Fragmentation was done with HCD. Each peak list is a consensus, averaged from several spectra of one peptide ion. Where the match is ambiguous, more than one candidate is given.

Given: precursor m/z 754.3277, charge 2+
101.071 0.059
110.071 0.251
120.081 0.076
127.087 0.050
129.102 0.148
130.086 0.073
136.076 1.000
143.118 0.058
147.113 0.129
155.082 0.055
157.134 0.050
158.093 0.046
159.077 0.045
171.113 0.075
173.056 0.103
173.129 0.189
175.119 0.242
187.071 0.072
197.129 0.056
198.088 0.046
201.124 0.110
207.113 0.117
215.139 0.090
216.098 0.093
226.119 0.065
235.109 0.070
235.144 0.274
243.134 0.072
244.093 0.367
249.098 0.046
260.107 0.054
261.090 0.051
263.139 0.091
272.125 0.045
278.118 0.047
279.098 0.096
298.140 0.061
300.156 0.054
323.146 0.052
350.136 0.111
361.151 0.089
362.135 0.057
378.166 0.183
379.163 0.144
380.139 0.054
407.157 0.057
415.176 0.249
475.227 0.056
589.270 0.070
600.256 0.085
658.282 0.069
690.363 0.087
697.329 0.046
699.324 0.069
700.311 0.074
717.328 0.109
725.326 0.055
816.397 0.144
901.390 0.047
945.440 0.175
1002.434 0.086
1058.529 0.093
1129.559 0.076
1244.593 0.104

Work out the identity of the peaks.
278.118 -> y(2); 415.176 -> y(3); 600.256 -> y(5); 699.324 -> y(6); 901.390 -> y(8); 1002.434 -> y(9); 173.056 -> b(2); 244.093 -> b(3); 407.157 -> b(4); 260.107 -> y(2)-18; 261.090 -> y(2)-17; 216.098 -> a(3); 379.163 -> a(4); 272.125 -> DVG internal; 323.146 -> GQH internal; 350.136 -> DAY internal; 101.071 -> Q immonium; 110.071 -> H immonium; 136.076 -> Y immonium

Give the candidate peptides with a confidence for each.
GDAYVTSDVGQHQM
Match probability: 0.99

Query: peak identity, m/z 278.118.
The signal at m/z 278.118 corresponds to y(2), namely the last 2 residues (QM), charge 1+.